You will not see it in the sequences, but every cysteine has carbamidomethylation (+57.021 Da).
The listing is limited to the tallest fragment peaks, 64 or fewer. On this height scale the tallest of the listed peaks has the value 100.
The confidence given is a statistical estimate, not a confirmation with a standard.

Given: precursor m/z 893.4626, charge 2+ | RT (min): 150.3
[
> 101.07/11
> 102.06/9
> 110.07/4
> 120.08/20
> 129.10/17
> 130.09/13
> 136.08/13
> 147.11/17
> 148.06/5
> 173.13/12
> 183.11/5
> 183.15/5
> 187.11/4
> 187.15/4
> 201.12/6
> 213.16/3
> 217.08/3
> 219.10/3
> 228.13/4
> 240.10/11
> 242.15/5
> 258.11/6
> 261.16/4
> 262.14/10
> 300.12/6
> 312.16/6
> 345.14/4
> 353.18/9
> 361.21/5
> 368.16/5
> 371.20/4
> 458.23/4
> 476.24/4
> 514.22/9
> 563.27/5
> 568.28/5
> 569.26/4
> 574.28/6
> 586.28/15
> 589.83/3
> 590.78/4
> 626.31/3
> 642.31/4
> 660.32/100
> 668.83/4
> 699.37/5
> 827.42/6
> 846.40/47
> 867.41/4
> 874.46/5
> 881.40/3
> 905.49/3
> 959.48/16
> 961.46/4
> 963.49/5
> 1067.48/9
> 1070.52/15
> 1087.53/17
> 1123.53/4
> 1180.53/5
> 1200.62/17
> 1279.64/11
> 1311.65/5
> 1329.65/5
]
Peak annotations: y1 +K (147.11); y2 +D (262.14); y3 +V (361.21); y4 +D (476.24); y5 +S (563.27); y6 +P (660.32); y7 +W (846.40); y8 +L (959.48); y9 +Q (1087.53); y10 +L (1200.62); b2 +LS (201.12); b4 +EQ (458.23); b5 +Q (586.28); b6 +L (699.37); b7 +Q (827.42); y1-H2O (129.10); y1-NH3 (130.09); y6-H2O (642.31); y9-NH3 (1070.52); y11-NH3 (1311.65); b2-H2O (183.11); b3-H2O (312.16); b5-H2O (568.28); b5-NH3 (569.26); a2 (173.13); internal SE (217.08); internal EQ-H2O (240.10); internal QL (242.15); internal EQ (258.11); internal PSD (300.12); internal SEQ (345.14); internal PSDVD (514.22); Q immonium (101.07); E immonium (102.06)
Proposed sequence: LSEQQLQLWPSDVDK
Probability correct: 99%
Modified residues: none | Molecular formula: C79H124N20O27 | Theoretical neutral mass: 1784.8945 Da | Mass error: +9.0 ppm | Explained intensity: 72% | Cleavages seen: 12 of 14 | Protein match: 2',3'-cyclic-nucleotide 3'-phosphodiesterase (CNP, P09543) | Organism: Homo sapiens | Order not fixed by the main ion series: L1-S2, E3-Q4

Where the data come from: The sample is from Homo sapiens. Experimental condition: method: Q Exactive, LC-MS/MS. The peptide ions were fragmented by HCD.